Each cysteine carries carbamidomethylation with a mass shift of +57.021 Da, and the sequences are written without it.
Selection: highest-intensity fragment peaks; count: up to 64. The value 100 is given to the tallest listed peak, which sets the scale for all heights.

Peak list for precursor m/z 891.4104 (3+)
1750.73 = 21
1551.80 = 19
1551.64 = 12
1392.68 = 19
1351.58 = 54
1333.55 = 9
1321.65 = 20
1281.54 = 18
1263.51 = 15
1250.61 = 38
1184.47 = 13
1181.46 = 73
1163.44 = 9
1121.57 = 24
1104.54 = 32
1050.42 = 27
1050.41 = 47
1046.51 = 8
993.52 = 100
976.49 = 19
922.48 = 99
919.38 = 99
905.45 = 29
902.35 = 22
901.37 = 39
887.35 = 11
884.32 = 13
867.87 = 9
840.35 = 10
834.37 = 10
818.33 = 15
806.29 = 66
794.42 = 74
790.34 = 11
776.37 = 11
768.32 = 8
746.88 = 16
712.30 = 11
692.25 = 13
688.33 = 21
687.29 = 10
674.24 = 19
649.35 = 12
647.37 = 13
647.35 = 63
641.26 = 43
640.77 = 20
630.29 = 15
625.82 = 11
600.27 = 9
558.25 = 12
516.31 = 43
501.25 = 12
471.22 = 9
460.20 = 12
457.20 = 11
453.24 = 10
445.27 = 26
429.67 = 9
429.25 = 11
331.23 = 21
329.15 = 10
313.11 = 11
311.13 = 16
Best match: TMEDSQNLMMVAAEQAQFMANLAK (prob. 0.99)
Chemical formula: C111H182N30O38S4 | Calculated monoisotopic mass: 2671.2114 Da | Mass error: -0.8 ppm | Share of listed intensity explained: 74% | Measured neutral mass: 2671.209 Da
Assignments: y3 = 331.23, y4 = 445.27, y5 = 516.31, y6 = 647.35, y7 = 794.42, y8 = 922.48, y9 = 993.52, y10 = 1121.57, y11 = 1250.61, y11^2 = 625.82, y12 = 1321.65, y13 = 1392.68, b6 = 692.25, b7 = 806.29, b8 = 919.38, b9 = 1050.42, b10 = 1181.46, b12 = 1351.58, b14 = 1551.64, b16 = 1750.73, y8-NH3 = 905.45, y8-NH3^2 = 453.24, y9-NH3 = 976.49, y10-NH3 = 1104.54, y13-NH3^2 = 688.33, y19-NH3^2 = 1046.51, b6-H2O = 674.24, b8-H2O = 901.37, b8-NH3 = 902.35, b10-H2O = 1163.44, b11-NH3 = 1263.51, b12-H2O = 1333.55, int AEQ-H2O = 311.13, int AEQ = 329.15, int EQAQ = 457.20

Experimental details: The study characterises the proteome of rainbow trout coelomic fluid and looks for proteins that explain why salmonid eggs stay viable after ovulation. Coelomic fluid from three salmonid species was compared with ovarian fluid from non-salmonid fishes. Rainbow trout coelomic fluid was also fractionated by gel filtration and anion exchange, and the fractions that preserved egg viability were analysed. The protease used was trypsin. The instrument used was timsTOF Pro.